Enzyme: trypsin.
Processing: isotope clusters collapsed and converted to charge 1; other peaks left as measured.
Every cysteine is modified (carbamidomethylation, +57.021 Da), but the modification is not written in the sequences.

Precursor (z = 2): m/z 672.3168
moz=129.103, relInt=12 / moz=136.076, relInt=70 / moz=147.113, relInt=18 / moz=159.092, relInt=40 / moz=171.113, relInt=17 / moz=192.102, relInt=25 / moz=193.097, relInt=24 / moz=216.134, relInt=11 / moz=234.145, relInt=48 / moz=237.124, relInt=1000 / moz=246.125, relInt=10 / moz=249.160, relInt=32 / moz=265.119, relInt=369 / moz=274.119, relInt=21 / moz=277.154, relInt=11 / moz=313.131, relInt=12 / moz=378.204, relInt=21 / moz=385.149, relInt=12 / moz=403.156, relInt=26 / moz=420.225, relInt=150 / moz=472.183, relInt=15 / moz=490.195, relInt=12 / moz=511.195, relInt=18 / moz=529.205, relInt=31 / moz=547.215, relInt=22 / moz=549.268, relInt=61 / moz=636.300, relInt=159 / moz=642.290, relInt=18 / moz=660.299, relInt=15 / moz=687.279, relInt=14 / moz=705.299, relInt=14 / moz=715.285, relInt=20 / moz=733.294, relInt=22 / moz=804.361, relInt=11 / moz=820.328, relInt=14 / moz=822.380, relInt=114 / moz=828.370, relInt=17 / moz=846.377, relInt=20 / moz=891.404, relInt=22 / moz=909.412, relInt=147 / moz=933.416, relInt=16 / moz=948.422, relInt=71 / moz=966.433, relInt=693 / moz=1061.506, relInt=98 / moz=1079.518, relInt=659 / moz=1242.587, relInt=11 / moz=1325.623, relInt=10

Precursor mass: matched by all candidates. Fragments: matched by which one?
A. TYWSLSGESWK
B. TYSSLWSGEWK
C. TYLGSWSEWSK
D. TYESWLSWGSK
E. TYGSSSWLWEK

C fits best. Series b and y, matched ions: 6 for A, 4 for B, 12 for C, 5 for D and 4 for E.

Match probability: 0.99
Annotated peaks: 147.113: y1, 234.145: y2, 420.225: y3, 549.268: y4, 636.300: y5, 822.380: y6, 909.412: y7, 966.433: y8, 1079.518: y9, 1242.587: y10, 265.119: b2, 378.204: b3, 129.103: y1-H2O, 216.134: y2-H2O, 891.404: y7-H2O, 948.422: y8-H2O, 1061.506: y9-H2O, 237.124: a2, 171.113: int. LG, 246.125: int. SW-CO, 249.160: int. YL-CO, 274.119: int. SW, 277.154: int. YL, 490.195: int. SWSE, 136.076: Y immonium, 159.092: W immonium